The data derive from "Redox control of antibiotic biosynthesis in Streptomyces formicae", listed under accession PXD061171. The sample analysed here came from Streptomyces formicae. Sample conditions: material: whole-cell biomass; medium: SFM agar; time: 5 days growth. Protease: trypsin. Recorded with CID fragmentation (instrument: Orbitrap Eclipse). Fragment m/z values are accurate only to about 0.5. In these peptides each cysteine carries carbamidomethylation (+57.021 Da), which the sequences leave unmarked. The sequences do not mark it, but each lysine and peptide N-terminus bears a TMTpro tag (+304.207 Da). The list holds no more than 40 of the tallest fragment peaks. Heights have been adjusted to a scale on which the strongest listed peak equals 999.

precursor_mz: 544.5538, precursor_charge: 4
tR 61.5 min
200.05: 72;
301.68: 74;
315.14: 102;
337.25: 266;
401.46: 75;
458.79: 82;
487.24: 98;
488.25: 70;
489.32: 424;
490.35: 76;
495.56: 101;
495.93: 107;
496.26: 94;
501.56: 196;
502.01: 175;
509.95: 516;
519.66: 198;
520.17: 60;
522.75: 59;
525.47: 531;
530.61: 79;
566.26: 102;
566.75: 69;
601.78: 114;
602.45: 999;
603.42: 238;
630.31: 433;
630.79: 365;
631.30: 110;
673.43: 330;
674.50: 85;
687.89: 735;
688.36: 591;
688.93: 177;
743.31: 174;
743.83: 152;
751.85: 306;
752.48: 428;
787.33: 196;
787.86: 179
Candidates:
- ALIAQDGAALHAAAVEHGR [confident]
PTMs: only the fixed ones; Mass error: -0.9 ppm; Explained intensity: 51%; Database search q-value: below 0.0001; From protein: Homoserine dehydrogenase (KY5_5472, A0A291QFA9); Position in protein: 107-125; Taxon: Streptomyces formicae
Peak labels: b3++ (301.68), b2 (489.32), b2 13C (490.35), y16+++ (525.47), y10++ (530.61), y11++ (566.26), y12++ (601.78), b3 (602.45), b3 13C (603.42), y13++ (630.31), b4 (673.43), b4 13C (674.50), y14++ (687.89), y15++ (751.85), y16++ (787.33)